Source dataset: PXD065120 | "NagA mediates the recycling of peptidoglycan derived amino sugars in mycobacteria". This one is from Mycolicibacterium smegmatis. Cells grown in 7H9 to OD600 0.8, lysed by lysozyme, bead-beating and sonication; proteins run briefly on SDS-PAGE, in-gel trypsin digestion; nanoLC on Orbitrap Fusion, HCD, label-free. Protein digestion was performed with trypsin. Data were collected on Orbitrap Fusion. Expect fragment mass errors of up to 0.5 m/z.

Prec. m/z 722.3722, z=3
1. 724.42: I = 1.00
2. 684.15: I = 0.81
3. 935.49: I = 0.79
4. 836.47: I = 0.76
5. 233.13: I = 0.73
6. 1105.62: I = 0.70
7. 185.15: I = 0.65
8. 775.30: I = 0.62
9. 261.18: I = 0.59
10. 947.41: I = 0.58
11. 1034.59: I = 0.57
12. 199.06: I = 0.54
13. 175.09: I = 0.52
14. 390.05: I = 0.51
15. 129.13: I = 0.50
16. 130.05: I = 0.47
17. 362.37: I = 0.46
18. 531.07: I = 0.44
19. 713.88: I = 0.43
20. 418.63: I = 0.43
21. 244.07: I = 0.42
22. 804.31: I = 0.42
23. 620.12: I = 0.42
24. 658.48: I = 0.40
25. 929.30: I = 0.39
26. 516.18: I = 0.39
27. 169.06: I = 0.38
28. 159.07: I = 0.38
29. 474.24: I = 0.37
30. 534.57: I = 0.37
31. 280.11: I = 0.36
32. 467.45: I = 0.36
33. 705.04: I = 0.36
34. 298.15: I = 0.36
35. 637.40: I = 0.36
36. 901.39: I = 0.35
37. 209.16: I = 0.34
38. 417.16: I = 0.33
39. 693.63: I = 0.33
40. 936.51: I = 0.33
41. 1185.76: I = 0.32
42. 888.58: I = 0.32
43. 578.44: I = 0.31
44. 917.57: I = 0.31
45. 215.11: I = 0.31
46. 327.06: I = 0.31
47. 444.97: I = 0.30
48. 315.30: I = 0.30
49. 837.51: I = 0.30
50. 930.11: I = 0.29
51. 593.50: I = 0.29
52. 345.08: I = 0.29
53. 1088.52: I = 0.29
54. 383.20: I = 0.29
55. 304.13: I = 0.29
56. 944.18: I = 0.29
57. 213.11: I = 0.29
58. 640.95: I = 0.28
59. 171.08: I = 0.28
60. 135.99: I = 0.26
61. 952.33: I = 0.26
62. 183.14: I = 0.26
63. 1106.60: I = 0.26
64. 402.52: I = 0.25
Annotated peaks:
935.49: y8
836.47: y7
233.13: a2
1105.62: y10
261.18: b2
947.41: b8
1034.59: y9
175.09: y1
531.07: b9 2+
936.51: y8 M+1
888.58: y16 2+
837.51: y7 M+1
1088.52: y10-NH3
304.13: y2
944.18: y17-H2O 2+
1106.60: y10 M+1
Top hit: M(+15.99)LESQVDQIAVVIPAHNER
Reliability: 0.99
Next best: none
Modified residues: oxidation on M1 | Elemental formula: C92H153N27O31S | Precursor error: +0.1 ppm | Bond coverage: 9 of 18 | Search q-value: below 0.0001 | Protein match: 4,4'-diaponeurosporenoate glycosyltransferase (MSMEG_1097, A0QRF4) | Position in protein: 1-19 | Precursor neutral mass: 2164.095 Da | Stretches of unproven order: M1-L2, S4-Q8, I13-N17